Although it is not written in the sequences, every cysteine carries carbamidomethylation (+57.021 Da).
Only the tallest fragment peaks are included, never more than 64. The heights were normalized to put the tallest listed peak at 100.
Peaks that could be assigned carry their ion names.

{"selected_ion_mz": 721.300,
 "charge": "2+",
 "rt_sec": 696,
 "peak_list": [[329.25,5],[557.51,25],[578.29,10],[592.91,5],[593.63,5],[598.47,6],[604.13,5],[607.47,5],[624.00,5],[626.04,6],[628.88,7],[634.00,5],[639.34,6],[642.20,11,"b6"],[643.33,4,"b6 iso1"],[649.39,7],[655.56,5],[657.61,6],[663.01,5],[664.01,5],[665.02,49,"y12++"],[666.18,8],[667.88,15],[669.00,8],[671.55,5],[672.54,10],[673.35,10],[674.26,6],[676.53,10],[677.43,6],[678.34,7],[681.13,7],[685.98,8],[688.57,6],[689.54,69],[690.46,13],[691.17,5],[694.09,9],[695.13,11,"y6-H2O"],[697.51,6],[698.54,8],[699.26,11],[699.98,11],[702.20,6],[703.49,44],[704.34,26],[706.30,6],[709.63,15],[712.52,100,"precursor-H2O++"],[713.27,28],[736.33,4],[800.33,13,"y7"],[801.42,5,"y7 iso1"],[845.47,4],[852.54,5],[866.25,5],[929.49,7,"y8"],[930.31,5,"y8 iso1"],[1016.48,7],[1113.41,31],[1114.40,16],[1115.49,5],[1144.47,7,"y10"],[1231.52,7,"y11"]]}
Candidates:
1. LPSSQESM(ox)CSGDK (0.99)
PTMs: oxidation on M8
Formula: C55H92N16O25S2
Calculated mass: 1440.5861 Da
Intensity explained: 28%
Backbone bonds with an ion: 5 of 12
Neutral mass: 1440.585 Da
Termini: one end was not made by the enzyme
Order taken from the database: S4-Q5, S7-K13

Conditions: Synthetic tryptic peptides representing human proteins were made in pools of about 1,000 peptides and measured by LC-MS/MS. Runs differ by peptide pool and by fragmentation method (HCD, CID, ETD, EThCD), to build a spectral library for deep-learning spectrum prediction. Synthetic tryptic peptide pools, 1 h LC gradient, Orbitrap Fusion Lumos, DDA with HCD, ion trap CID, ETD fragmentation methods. Fragmented using CID. Fragment m/z values are accurate only to about 0.5. The sample consists of synthetic peptides.